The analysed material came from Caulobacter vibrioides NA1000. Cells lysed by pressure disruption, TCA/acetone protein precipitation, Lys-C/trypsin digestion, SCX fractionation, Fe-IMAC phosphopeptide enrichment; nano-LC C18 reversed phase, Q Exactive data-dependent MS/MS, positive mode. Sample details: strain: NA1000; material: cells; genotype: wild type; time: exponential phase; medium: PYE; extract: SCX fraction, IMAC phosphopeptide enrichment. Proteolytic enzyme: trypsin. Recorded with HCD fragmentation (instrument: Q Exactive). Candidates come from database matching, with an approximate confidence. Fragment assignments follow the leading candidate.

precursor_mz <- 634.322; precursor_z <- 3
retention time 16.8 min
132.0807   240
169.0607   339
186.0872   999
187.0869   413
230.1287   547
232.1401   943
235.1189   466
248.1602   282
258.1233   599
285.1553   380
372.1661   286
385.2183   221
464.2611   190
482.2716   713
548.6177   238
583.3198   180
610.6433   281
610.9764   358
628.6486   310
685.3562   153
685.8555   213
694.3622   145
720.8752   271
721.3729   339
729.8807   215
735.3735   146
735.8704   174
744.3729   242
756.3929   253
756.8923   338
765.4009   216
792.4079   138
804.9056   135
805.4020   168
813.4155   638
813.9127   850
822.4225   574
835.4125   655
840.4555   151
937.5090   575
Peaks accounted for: y2 at 232.1401; y12²⁺ at 694.3622; y13²⁺ at 729.8807; y14²⁺ at 765.4009; y15²⁺ at 822.4225; y15³⁺ at 548.6177; y16³⁺ at 610.6433; b2 at 258.1233; b3 at 372.1661; b15²⁺ at 835.4125; y12-H2O²⁺ at 685.3562; y12-NH3²⁺ at 685.8555; y13-H2O²⁺ at 720.8752; y13-NH3²⁺ at 721.3729; y14-H2O²⁺ at 756.3929; y14-NH3²⁺ at 756.8923; y15-H2O²⁺ at 813.4155; y15-NH3²⁺ at 813.9127; a2 at 230.1287; parent-NH3³⁺ at 628.6486; int(NA) at 186.0872; y16³⁺ 13C at 610.9764
Best hit: AWNAAYVQPSRRPGDGR (confidence 0.90)
Modifications: none | Explained intensity: 65% | Bond coverage: 6 of 16 | From protein: Glycine--tRNA ligase alpha subunit (glyQ, B8H516) | Taxon: Caulobacter vibrioides | Precursor neutral mass: 1899.944 Da | Stretches of unproven order: Y6-D15, G16-R17